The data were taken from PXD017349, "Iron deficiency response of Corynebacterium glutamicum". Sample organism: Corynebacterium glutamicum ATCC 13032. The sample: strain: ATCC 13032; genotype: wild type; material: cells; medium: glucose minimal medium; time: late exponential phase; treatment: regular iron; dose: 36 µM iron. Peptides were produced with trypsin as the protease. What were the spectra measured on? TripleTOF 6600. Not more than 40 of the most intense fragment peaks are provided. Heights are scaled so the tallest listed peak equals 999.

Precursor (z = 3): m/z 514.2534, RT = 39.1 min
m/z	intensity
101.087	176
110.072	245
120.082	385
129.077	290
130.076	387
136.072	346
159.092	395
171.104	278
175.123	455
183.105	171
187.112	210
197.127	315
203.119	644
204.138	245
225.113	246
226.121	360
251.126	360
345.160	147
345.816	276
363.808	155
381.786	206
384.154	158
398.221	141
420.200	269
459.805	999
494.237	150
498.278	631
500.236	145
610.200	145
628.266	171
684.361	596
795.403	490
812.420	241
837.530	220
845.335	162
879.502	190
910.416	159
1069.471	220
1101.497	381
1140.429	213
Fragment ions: 498.278 y4 | 684.361 y5 +W | 812.420 y6 +Q | 1101.497 y9 +SSD | 795.403 y6-17 | 910.416 y7-17 | 110.072 immonium H | 159.092 immonium W
Likeliest peptide: TPQLSSDQWSHVR (probable, 90%)
Calculated monoisotopic mass: 1539.7430 Da; Share of listed intensity explained: 26%; Backbone bonds with an ion: 4 of 12; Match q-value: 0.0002; From protein: Bacterial lipocalin (Cgl0628, Q8NSP0); Position in protein: 173-185; Species: Corynebacterium glutamicum; Measured neutral mass: 1539.738 Da; Order not shown by the fragments: T1-L4, S5-D7, S10-R13